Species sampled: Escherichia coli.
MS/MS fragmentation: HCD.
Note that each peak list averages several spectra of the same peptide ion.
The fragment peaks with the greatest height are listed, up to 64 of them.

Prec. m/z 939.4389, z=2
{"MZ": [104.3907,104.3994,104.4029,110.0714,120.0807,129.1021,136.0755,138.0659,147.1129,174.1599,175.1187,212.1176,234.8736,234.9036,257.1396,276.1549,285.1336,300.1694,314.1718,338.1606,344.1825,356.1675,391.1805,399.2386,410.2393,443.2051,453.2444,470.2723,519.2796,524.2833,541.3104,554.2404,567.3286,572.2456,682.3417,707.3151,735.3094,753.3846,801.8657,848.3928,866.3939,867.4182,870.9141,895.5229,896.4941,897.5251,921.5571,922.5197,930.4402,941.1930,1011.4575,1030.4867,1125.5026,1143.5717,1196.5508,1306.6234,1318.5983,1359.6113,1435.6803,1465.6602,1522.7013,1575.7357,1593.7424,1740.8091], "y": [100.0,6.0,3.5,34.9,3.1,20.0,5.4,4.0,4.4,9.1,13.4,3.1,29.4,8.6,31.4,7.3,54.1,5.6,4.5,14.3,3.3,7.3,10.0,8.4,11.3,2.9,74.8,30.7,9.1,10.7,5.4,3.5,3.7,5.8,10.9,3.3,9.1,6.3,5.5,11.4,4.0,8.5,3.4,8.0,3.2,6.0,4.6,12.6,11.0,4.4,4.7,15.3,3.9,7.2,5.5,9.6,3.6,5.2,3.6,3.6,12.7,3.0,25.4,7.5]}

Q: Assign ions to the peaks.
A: y1 +K 147.11, y2 +E 276.15, y3 +D 391.18, y4 +K 519.28, y5 +Y 682.34, y6 +A 753.38, y7 +N 867.42, y8 +Y 1030.49, y9 +I 1143.57, y10 +Y 1306.62, y11 +E 1435.68, y12 +S 1522.70, y13 +A 1593.74, y14 +F 1740.81, y14 2+ 870.91, b2 +HF 285.13, b3 +A 356.17, b4 +S 443.21, b5 +E 572.25, b6 +Y 735.31, b7 +I 848.39, b8 +Y 1011.46, b9 +N 1125.50, b10 +A 1196.55, b11 +Y 1359.61, b13 2+ +KD 801.87, b14 2+ +E 866.39, y1-H2O 129.10, y13-H2O 1575.74, b3-H2O 338.16, b5-H2O 554.24, a2 257.14, a6 707.32, precursor-H2O 2+ 930.44, imm. H 110.07, imm. F 120.08, imm. Y 136.08

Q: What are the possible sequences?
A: HFASEYIYNAYKDEK
Probability: 0.99